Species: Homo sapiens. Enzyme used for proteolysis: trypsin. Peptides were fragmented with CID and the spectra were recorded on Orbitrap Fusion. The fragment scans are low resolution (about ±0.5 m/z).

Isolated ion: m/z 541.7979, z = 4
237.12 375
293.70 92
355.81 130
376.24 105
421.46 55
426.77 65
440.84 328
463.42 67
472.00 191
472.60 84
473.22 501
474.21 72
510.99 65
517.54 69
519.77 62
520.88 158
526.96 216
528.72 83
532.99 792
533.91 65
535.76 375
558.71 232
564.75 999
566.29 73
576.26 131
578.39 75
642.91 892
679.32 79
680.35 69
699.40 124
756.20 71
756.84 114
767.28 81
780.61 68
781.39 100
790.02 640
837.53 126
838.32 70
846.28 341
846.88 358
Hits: {"RGAPPSSNIEDFHGLLPK[+229.1629]": "99%"}
Modifications: a TMT 6/10/11-plex tag on K18
Elemental formula: C94[13C]4H155N26[15N]O28
Monoisotopic mass: 2163.1639 Da
Backbone bonds with an ion: 9 of 17
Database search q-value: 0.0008
Protein: Matrin-3 (MATR3, P43243)
Protein's organism: Homo sapiens
Observed mass: 2163.162 Da
Residues the ladder does not order: R1-S6, D11-G14
Peak labels: 237.12: y2^2; 293.70: y3^2; 376.24: y1; 440.84: b9^2; 473.22: y2; 474.21: y2 isotope; 526.96: b15^3; 564.75: b16^3; 566.29: b6; 578.39: y8^2; 642.91: y9^2; 699.40: y4; 756.84: y11^2; 767.28: b8; 790.02: b15^2; 837.53: b16-H2O^2; 846.88: b16^2